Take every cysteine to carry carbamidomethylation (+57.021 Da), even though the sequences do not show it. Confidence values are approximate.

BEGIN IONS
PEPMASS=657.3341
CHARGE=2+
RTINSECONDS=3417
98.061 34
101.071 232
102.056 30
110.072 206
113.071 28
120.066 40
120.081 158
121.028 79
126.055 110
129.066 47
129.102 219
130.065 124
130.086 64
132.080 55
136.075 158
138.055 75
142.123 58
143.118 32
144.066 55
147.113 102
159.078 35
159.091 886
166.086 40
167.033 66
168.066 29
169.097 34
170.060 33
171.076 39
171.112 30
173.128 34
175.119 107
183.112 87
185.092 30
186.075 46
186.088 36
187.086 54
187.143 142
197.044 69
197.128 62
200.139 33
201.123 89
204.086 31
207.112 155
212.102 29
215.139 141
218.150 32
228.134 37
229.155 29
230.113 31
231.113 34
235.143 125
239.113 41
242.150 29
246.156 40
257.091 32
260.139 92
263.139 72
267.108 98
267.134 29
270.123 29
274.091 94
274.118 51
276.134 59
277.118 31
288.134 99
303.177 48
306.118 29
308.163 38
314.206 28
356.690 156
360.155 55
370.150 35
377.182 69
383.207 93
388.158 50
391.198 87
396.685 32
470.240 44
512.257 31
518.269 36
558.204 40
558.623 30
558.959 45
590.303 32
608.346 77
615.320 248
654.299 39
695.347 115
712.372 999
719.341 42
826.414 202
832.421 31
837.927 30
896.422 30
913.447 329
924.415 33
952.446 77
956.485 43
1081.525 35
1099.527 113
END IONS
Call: ITWSNPPSQGAR, probability 99%
Modifications: none | Molecular formula: C57H88N18O18 | Monoisotopic mass: 1312.6524 Da | Precursor error: +1.0 ppm | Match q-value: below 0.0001 | Species: Danio rerio | Observed mass: 1312.654 Da | Order not fixed by the main ion series: I1-T2, S8-Q9
Annotation: 712.37 y(7), 159.09 immonium W, 913.45 y(9), 615.32 y(6), 101.07 immonium Q, 826.41 y(8), 356.69 y(7)++, 187.14 a(2), 215.14 b(2), 695.35 y(7)-NH3, 1099.53 y(10), 175.12 y(1), 288.13 int. TW, 383.21 b(3)-H2O, 260.14 int. TW-CO, 197.13 b(2)-H2O, 274.12 int. WS, 388.16 int. WSN, 303.18 y(3), 129.07 int. GA, 470.24 b(4)-H2O, 246.16 y(2), 308.16 y(6)++, 186.09 int. QG, 518.27 y(5), 1081.53 y(10)-H2O, 370.15 int. WSN-H2O, 185.09 int. PS, 896.42 y(9)-NH3, 270.12 int. TW-H2O, 212.10 int. NP

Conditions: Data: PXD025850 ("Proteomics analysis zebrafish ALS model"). Origin (species): Danio rerio. Conditions of this sample: material: whole larvae; time: 6 days post fertilization. Enzyme used for proteolysis: trypsin. Measured on Q Exactive.